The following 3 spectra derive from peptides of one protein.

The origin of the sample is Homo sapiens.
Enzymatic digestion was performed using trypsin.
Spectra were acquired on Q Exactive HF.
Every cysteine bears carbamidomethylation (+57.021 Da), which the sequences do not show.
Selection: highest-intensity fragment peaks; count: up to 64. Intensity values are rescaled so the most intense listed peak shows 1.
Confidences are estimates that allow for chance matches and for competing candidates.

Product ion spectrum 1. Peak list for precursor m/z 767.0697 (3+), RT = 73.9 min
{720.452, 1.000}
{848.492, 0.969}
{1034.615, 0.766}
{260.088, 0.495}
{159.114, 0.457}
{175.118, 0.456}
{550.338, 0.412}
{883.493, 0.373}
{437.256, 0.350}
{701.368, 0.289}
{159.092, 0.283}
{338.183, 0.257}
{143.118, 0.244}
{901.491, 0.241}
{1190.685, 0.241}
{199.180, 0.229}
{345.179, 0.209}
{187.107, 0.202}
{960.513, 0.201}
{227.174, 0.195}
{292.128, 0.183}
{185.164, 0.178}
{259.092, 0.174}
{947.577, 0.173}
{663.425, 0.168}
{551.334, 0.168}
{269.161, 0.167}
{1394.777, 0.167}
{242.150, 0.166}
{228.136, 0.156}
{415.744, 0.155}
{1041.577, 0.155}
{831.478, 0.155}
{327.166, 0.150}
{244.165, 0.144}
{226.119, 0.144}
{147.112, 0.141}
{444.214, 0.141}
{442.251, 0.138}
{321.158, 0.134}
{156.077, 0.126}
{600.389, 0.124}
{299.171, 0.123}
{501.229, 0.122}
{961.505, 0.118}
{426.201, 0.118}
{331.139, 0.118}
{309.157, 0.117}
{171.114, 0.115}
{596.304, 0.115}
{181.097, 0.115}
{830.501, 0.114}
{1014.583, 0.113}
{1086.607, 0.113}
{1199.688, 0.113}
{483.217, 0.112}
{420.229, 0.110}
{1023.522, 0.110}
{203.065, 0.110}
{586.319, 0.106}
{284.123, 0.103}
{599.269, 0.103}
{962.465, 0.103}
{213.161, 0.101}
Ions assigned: 175.118 (y1) | 338.183 (y2) | 437.256 (y3) | 550.338 (y4) | 663.425 (y5) | 720.452 (y6) | 848.492 (y7) | 947.577 (y8) | 1034.615 (y9) | 1190.685 (y11) | 1394.777 (y13) | 203.065 (b2) | 260.088 (b3) | 444.214 (b5) | 501.229 (b6) | 962.465 (b10) | 321.158 (y2-NH3) | 420.229 (y3-NH3) | 831.478 (y7-NH3) | 426.201 (b5-H2O) | 483.217 (b6-H2O) | 596.304 (b7-H2O) | 143.118 (GI-CO internal) | 159.114 (VS-CO internal) | 171.114 (GI internal) | 185.164 (IV-CO internal) | 187.107 (VS internal) | 213.161 (IV internal) | 228.136 (VQ internal) | 242.150 (GIA internal) | 292.128 (YQ internal) | 299.171 (QGI internal)
Hits:
1. SDGIAGLYQGFGVSVQGIIVYR - 0.90

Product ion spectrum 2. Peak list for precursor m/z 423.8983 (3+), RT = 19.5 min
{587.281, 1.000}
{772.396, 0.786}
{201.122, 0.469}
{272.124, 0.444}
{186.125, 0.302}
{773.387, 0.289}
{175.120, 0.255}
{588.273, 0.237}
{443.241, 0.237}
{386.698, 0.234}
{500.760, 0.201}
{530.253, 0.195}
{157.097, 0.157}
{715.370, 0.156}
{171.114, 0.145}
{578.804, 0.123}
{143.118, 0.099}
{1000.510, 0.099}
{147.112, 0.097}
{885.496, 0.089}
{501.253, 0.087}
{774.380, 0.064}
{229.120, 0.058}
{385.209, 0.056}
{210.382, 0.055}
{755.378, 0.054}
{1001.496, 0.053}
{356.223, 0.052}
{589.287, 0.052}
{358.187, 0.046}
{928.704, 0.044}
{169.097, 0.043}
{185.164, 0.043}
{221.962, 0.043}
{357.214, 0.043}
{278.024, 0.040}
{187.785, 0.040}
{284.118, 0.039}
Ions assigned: 175.120 (y1) | 530.253 (y4) | 587.281 (y5) | 715.370 (y6) | 358.187 (y6^2) | 772.396 (y7) | 386.698 (y7^2) | 885.496 (y8) | 443.241 (y8^2) | 1000.510 (y9) | 500.760 (y9^2) | 578.804 (y11^2) | 171.114 (b2) | 385.209 (b4) | 755.378 (y7-NH3) | 143.118 (a2) | 357.214 (a4) | 157.097 (GV internal) | 186.125 (GK internal) | 201.122 (DI-CO internal) | 229.120 (DI internal) | 272.124 (GVD internal)
Hits:
1. LGVDIGKGPEER - 0.99

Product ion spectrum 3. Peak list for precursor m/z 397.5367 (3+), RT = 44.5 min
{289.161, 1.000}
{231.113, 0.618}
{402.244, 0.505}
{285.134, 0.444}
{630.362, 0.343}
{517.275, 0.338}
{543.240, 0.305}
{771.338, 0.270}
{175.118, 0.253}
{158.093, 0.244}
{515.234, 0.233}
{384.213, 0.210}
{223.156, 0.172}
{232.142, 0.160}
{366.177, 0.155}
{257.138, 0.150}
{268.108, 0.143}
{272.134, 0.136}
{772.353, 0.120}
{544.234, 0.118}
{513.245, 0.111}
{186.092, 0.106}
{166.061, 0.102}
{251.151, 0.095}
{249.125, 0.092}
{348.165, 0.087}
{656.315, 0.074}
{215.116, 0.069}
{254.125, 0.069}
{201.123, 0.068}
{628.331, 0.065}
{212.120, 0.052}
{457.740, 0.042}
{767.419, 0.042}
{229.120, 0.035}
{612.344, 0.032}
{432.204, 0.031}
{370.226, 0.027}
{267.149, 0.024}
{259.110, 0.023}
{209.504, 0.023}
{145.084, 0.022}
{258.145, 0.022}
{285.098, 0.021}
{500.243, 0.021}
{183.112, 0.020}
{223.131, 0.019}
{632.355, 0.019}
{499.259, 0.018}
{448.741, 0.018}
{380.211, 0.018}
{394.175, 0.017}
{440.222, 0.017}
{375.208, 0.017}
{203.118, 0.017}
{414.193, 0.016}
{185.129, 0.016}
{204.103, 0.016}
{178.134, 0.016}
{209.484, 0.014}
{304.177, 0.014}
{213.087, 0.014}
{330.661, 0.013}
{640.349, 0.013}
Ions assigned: 175.118 (y1) | 232.142 (y2) | 289.161 (y3) | 145.084 (y3^2) | 402.244 (y4) | 517.275 (y5) | 630.362 (y6) | 767.419 (y7) | 384.213 (y7^2) | 457.740 (y8^2) | 158.093 (y1-NH3) | 215.116 (y2-NH3) | 272.134 (y3-NH3) | 499.259 (y5-H2O) | 500.243 (y5-NH3) | 612.344 (y6-H2O) | 375.208 (y7-H2O^2) | 448.741 (y8-H2O^2) | 259.110 (b2-H2O) | 543.240 (b4-H2O) | 656.315 (b5-H2O) | 771.338 (b6-H2O) | 249.125 (a2) | 201.123 (ID-CO internal) | 223.156 (HI-CO internal) | 229.120 (ID internal) | 251.151 (HI internal) | 257.138 (FH-CO internal) | 285.134 (FH internal) | 366.177 (HID internal) | 432.204 (FFH internal) | 513.245 (FHID internal)
Hits:
1. EFFHIDIGGR - 0.99

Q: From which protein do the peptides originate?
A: ADP/ATP translocase 4 (SLC25A31, Q9H0C2).

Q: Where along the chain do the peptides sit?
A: LGVDIGKGPEER (153-164), SDGIAGLYQGFGVSVQGIIVYR (179-200), EFFHIDIGGR (306-315).

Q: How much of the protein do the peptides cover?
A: 44 of 315 residues covered (14%).